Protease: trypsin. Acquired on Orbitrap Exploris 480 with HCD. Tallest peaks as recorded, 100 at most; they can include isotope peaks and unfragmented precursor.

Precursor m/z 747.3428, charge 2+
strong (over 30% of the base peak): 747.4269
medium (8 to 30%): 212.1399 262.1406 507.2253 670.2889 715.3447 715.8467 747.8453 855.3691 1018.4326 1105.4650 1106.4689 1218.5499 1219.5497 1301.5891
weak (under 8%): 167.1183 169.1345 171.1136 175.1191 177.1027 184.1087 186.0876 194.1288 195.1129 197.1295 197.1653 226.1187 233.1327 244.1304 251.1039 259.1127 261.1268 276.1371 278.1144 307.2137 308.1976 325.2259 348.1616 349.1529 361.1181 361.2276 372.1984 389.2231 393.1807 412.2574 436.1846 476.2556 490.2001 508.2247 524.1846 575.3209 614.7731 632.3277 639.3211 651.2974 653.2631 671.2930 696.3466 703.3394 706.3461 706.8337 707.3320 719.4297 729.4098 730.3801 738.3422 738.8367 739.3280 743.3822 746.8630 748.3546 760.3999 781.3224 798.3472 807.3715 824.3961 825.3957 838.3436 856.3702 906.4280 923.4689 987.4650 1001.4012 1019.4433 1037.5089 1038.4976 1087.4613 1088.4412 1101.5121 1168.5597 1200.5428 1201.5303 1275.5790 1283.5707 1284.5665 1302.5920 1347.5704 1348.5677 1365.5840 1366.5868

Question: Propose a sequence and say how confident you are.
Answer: KM[Oxidation]LSYGQYNMDK (confident)

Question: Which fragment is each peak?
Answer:
262.1406	y2 +DK
393.1807	y3 +M
507.2253	y4 +N
670.2889	y5 +Y
798.3472	y6 +Q
855.3691	y7 +G
1018.4326	y8 +Y
1105.4650	y9 +S
1218.5499	y10 +L
1365.5840	y11 +M[Oxidation]
276.1371	b2 +KM[Oxidation]
389.2231	b3 +L
476.2556	b4 +S
639.3211	b5 +Y
696.3466	b6 +G
824.3961	b7 +Q
987.4650	b8 +Y
1101.5121	b9 +N
1347.5704	b11 +MD
244.1304	y2-H2O
490.2001	y4-NH3
653.2631	y5-NH3
781.3224	y6-NH3
838.3436	y7-NH3
1001.4012	y8-NH3
1087.4613	y9-H2O
1088.4412	y9-NH3
1200.5428	y10-H2O
1201.5303	y10-NH3
1301.5891	y11-CH4SO
212.1399	b2-CH4SO
259.1127	b2-NH3
325.2259	b3-CH4SO
372.1984	b3-NH3
412.2574	b4-CH4SO
575.3209	b5-CH4SO
760.3999	b7-CH4SO
807.3715	b7-NH3
923.4689	b8-CH4SO
1037.5089	b9-CH4SO
1283.5707	b11-CH4SO
361.2276	a3
715.3447	p-CH4SO^2
738.3422	p-H2O^2
738.8367	p-NH3^2
186.0876	int(GQ)
233.1327	int(M[Oxidation]L-CO)
251.1039	int(SY)
261.1268	int(M[Oxidation]L)
278.1144	int(YN)
348.1616	int(M[Oxidation]LS)
349.1529	int(YGQ)
361.1181	int(NMD)
436.1846	int(SYGQ)
524.1846	int(YNMD)
508.2247	y4 13C
671.2930	y5 13C
715.8467	p-CH4SO^2 13C
825.3957	b7 13C
856.3702	y7 13C
1019.4433	y8 13C
1106.4689	y9 13C
1219.5497	y10 13C
1284.5665	b11-CH4SO 13C
1302.5920	y11-CH4SO 13C
1348.5677	b11 13C
1366.5868	y11 13C

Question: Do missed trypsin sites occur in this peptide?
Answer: Yes, 1: after K1.

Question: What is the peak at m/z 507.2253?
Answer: m/z 507.2253, ion y4, the last 4 residues (NMDK), charge 1+.

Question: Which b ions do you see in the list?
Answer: b2, b3, b4, b5, b6, b7, b8, b9 and b11.

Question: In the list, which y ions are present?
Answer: y2, y3, y4, y5, y6, y7, y8, y9, y10 and y11.